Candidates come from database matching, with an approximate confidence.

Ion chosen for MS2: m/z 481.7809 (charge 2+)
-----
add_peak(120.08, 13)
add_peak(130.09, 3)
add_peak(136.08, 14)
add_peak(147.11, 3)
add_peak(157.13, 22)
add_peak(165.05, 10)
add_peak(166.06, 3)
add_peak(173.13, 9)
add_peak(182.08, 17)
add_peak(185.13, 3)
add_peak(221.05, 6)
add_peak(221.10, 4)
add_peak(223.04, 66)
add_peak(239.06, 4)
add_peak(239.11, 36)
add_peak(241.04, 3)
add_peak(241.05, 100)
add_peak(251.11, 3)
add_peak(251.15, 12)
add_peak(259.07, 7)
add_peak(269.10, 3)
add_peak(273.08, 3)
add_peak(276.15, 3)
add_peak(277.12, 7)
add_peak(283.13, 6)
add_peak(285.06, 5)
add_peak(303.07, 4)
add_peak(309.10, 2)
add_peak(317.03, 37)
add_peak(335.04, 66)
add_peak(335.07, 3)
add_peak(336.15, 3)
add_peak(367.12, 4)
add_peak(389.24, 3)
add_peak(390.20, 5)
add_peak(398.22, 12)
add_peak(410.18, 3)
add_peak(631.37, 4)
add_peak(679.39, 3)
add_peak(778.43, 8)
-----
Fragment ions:
F immonium: 120.08
y1-NH3: 130.09
y1: 147.11
a2: 157.13
b2: 185.13
y2: 276.15
y3: 389.24
y5: 631.37
y6: 778.43
Likeliest peptide: AIFEILEK
Match confidence: likely, 70%
Observed mass: 961.547 Da

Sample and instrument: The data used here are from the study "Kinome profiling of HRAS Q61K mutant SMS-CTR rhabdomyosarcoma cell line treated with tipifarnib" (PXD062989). Organism(s): Homo sapiens. Conditions of this sample: strain: SMS-CTR; material: rhabdomyosarcoma cell line; genotype: HRAS Q61K mutant; extract: multiplexed kinase inhibitor bead enrichment. Cleavage enzyme: trypsin. Spectra were recorded on Q Exactive HF using HCD fragmentation.